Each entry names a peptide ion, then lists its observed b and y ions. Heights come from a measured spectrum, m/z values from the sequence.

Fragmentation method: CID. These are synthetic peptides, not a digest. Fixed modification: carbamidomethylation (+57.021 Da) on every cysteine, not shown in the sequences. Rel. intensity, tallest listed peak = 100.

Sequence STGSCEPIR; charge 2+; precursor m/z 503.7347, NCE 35
175.119 16 = y1, 189.087 20 = b2, 288.203 7 = y2, 333.140 8 = b4, 337.668 11 = y5²⁺, 381.184 3 = y6²⁺, 385.256 36 = y3, 409.695 43 = y7²⁺
460.219 26 = y8²⁺, 493.171 5 = b5, 514.298 13 = y4, 622.214 8 = b6, 674.329 31 = y5, 761.361 13 = y6, 818.383 100 = y7, 832.351 10 = b8

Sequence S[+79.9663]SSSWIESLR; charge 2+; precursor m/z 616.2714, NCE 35
175.119 5 = y1, 288.203 11 = y2, 342.070 5 = b3, 375.235 58 = y3, 402.224 4 = y6²⁺, 429.102 6 = b4, 445.740 15 = y7²⁺, 489.256 7 = y8²⁺
504.278 100 = y4, 532.772 7 = y9²⁺, 728.265 13 = b6, 803.441 27 = y6, 857.308 10 = b7, 890.473 17 = y7, 944.340 3 = b8, 1057.424 12 = b9
1064.537 1 = y9

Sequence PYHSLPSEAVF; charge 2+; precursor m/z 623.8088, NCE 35
265.155 4 = y2, 391.695 2 = b7²⁺, 398.182 2 = b3, 456.217 7 = b8²⁺, 485.214 3 = b4, 491.735 100 = b9²⁺, 541.269 92 = b10²⁺, 598.298 16 = b5
649.319 21 = y6, 782.383 1 = b7, 911.426 5 = b8, 982.463 36 = b9, 1081.531 9 = b10

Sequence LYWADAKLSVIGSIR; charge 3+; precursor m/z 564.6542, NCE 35
273.174 5 = y5²⁺, 277.155 12 = b2, 322.708 1 = y6²⁺, 375.235 5 = y3, 422.766 1 = y8²⁺, 432.257 50 = y4, 463.234 5 = b3, 481.261 1 = b8²⁺
522.332 7 = y10²⁺, 524.777 4 = b9²⁺, 534.271 4 = b4, 545.341 24 = y5, 574.311 8 = b10²⁺, 579.846 11 = y11²⁺, 615.364 21 = y12²⁺, 630.853 22 = b11²⁺
644.409 4 = y6, 649.298 3 = b5, 659.364 3 = b12²⁺, 708.404 100 = y13²⁺, 720.335 6 = b6, 731.441 2 = y7, 789.936 3 = y14²⁺, 848.430 1 = b7
961.514 2 = b8, 1048.546 2 = b9, 1147.615 9 = b10

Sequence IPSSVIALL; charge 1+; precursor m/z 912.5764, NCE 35
298.176 3 = b3, 385.208 1 = b4, 484.277 29 = b5, 528.376 1 = y5, 597.361 28 = b6, 615.408 2 = y6, 668.398 100 = b7, 702.440 1 = y7
781.482 89 = b8, 799.492 5 = y8

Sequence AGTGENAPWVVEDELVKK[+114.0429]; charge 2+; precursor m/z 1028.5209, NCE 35
389.251 21 = y2, 416.178 1 = b5, 488.319 8 = y3, 530.221 4 = b6, 601.403 15 = y4, 679.869 1 = y10²⁺, 698.310 1 = b8, 730.446 12 = y5
763.914 2 = y12²⁺, 820.936 4 = y13²⁺, 845.473 13 = y6, 884.390 4 = b9, 885.457 3 = y14²⁺, 913.968 7 = y15²⁺, 964.492 5 = y16²⁺, 974.515 33 = y7
983.458 10 = b10, 993.002 1 = y17²⁺, 1073.584 39 = y8, 1082.526 8 = b11, 1172.652 15 = y9, 1211.569 4 = b12, 1326.596 6 = b13, 1358.731 5 = y10
1455.784 100 = y11, 1526.821 12 = y12, 1568.723 3 = b15, 1640.864 7 = y13, 1667.791 9 = b16, 1795.886 3 = b17

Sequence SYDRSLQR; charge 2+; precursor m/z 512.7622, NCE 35
175.119 11 = y1, 252.150 2 = y4²⁺, 303.178 3 = y2, 416.262 2 = y3, 425.706 2 = b7²⁺, 469.246 2 = y7²⁺, 503.294 100 = y4, 522.231 57 = b4
609.263 5 = b5, 722.347 10 = b6, 850.405 15 = b7

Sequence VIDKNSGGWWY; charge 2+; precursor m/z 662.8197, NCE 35
213.160 8 = b2, 328.187 5 = b3, 357.693 1 = b7²⁺, 368.160 38 = y2, 456.282 5 = b4, 479.243 4 = b9²⁺, 554.240 9 = y3, 556.743 4 = y9²⁺
570.325 7 = b5, 572.283 80 = b10²⁺, 611.261 3 = y4, 613.285 8 = y10²⁺, 668.283 2 = y5, 714.378 10 = b7, 755.315 5 = y6, 771.400 11 = b8
869.358 5 = y7, 957.479 100 = b9, 997.453 9 = y8, 1112.480 63 = y9, 1143.558 18 = b10, 1225.564 1 = y10

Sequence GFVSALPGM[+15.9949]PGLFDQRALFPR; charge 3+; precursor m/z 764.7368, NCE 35
444.264 3 = y7²⁺, 462.235 3 = b5, 575.319 13 = b6, 708.891 5 = y12²⁺, 810.919 3 = y14²⁺, 859.446 100 = y15²⁺, 876.428 1 = b9, 915.988 26 = y16²⁺
951.506 7 = y17²⁺, 995.022 18 = y18²⁺, 1044.557 1 = y19²⁺

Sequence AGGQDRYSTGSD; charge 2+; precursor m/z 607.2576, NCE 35
186.087 5 = b3, 221.077 21 = y2, 278.098 19 = y3, 314.146 5 = b4, 374.672 2 = b7²⁺, 379.146 34 = y4, 429.173 9 = b5, 450.688 7 = y8²⁺
466.178 20 = y5, 468.712 4 = b9²⁺, 497.223 14 = b10²⁺, 514.718 18 = y9²⁺, 540.739 73 = b11²⁺, 543.228 31 = y10²⁺, 571.739 28 = y11²⁺, 585.274 83 = b6
629.241 17 = y6, 748.337 52 = b7, 785.342 17 = y7, 835.369 100 = b8, 900.369 20 = y8, 936.417 91 = b9, 993.438 41 = b10, 1080.470 3 = b11
1085.449 3 = y10

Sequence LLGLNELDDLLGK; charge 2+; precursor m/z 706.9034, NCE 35
204.134 4 = y2, 227.175 9 = b2, 284.197 17 = b3, 317.218 8 = y3, 397.281 8 = b4, 430.302 8 = y4, 508.767 4 = y9²⁺, 511.324 5 = b5
545.329 15 = y5, 565.309 1 = y10²⁺, 593.819 10 = y11²⁺, 640.366 7 = b6, 650.361 18 = y12²⁺, 660.356 34 = y6, 753.451 4 = b7, 773.440 44 = y7
868.477 6 = b8, 902.483 31 = y8, 983.504 9 = b9, 1016.526 86 = y9, 1096.589 8 = b10, 1129.610 9 = y10, 1186.631 100 = y11, 1209.672 12 = b11
1266.694 2 = b12, 1299.715 1 = y12

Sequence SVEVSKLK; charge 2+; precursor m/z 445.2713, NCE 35
147.113 4 = y1, 187.108 26 = b2, 260.197 6 = y2, 316.150 13 = b3, 352.221 17 = y6²⁺, 372.219 1 = b7²⁺, 388.292 5 = y3, 401.755 9 = y7²⁺
415.219 7 = b4, 475.324 25 = y4, 502.251 2 = b5, 574.392 32 = y5, 630.346 3 = b6, 703.435 100 = y6, 743.430 8 = b7

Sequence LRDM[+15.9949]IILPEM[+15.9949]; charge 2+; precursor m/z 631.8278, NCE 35
295.096 2 = y2, 392.149 87 = y3, 484.784 3 = b8²⁺, 505.233 29 = y4, 532.255 2 = b4, 549.305 8 = b9²⁺, 575.286 2 = y9²⁺, 618.317 3 = y5
645.339 3 = b5, 758.423 27 = b6, 871.507 100 = b7, 1097.602 10 = b9

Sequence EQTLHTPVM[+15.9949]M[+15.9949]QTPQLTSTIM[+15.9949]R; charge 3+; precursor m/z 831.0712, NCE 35
312.163 1 = y5²⁺, 322.154 3 = y2, 359.156 1 = b3, 435.238 3 = y3, 472.240 3 = b4, 531.784 42 = y9²⁺, 536.286 5 = y4, 582.308 5 = y10²⁺
600.773 4 = b10²⁺, 609.299 5 = b5, 623.318 21 = y5, 646.337 3 = y11²⁺, 664.802 6 = b11²⁺, 710.347 9 = b6, 715.326 56 = b12²⁺, 719.855 7 = y12²⁺
724.366 27 = y6, 763.853 2 = b13²⁺, 793.373 9 = y13²⁺, 807.400 4 = b7, 837.450 7 = y7, 884.424 17 = b15²⁺, 891.433 7 = y15²⁺, 906.468 5 = b8
934.948 8 = b16²⁺, 941.957 7 = y16²⁺, 965.508 5 = y8, 978.464 4 = b17²⁺, 1010.487 3 = y17²⁺, 1053.503 5 = b9, 1062.561 100 = y9, 1067.029 2 = y18²⁺
1085.530 4 = b19²⁺, 1117.552 8 = y19²⁺, 1159.047 3 = b20²⁺, 1163.609 10 = y10, 1200.539 3 = b10, 1291.667 2 = y11, 1328.597 2 = b11, 1429.645 16 = b12